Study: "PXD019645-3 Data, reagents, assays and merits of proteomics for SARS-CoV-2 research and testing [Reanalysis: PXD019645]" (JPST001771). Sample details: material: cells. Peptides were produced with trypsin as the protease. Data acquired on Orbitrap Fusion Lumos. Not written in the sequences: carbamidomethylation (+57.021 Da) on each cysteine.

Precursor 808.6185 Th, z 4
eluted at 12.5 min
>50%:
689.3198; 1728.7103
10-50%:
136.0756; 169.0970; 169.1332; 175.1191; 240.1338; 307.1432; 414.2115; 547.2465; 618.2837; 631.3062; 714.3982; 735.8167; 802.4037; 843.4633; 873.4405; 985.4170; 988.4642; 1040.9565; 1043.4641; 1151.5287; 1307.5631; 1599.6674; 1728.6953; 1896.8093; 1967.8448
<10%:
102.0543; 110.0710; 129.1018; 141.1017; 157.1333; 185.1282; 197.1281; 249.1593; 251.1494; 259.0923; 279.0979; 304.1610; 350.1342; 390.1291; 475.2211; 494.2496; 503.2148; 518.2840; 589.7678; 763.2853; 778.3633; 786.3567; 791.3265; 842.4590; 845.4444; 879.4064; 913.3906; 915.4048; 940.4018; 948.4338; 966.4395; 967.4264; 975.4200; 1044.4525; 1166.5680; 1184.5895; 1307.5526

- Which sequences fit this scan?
    LHQDHFTSPDEYEEPAALYDAIAANEER (confidence 99%)

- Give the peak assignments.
  * 102.0543 = imm(E)
* 110.0710 = imm(H)
* 136.0756 = imm(Y)
* 141.1017 = int. PA-CO
* 157.1333 = int. AL-CO
* 169.0970 = int. PA
* 175.1191 = y1
* 185.1282 = int. AL
* 240.1338 = int. PAA
* 251.1494 = b2
* 259.0923 = int. EE
* 279.0979 = int. YD
* 304.1610 = y2
* 307.1432 = b5-H2O(2+)
* 350.1342 = int. YDA
* 547.2465 = y4
* 589.7678 = b10(2+)
* 618.2837 = y5
* 631.3062 = int. PAALYD
* 689.3198 = y6
* 735.8167 = b12(2+)
* 778.3633 = b6
* 791.3265 = b13-H2O(2+)
* 802.4037 = y7
* 873.4405 = y8
* 879.4064 = b7
* 913.3906 = b15(2+)
* 940.4018 = b16-NH3(2+)
* 948.4338 = b8-H2O
* 966.4395 = b8
* 975.4200 = b17-H2O(2+)
* 988.4642 = y9
* 1040.9565 = b18(2+)
* 1151.5287 = y10
* 1307.5631 = b11
* 1599.6674 = b13
* 1728.7103 = b14
* 1896.8093 = b16
* 1967.8448 = b17

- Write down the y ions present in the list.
  y1, y2, y4, y5, y6, y7, y8, y9 and y10.

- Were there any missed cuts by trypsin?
  None present.